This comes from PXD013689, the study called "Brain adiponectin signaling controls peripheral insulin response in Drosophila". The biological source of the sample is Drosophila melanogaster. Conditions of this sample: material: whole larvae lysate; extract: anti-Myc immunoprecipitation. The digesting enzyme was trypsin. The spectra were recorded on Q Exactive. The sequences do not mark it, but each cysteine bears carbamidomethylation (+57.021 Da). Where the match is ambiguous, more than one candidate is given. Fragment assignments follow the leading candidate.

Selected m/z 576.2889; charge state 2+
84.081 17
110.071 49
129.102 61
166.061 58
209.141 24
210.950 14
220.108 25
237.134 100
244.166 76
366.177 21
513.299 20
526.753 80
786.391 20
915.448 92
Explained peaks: y2 +PK = 244.166, y5 +PTA = 513.299, y8 +SDA = 786.391, y9 +E = 915.448, y10(2+) +H = 526.753, b2 +VH = 237.134, b3 +E = 366.177, y1-18 = 129.102, a2 = 209.141, imm(K-17) = 84.081, imm(H) = 110.071
Suggested sequence: VHESDAPTAPK, probability 0.99
Chemical formula: C49H78N14O18
Mass error: +1.2 ppm
Bonds covered: 5 of 10
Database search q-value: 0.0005
Measured neutral mass: 1150.563 Da
Order taken from the database: S4-A6, P7-A9, P10-K11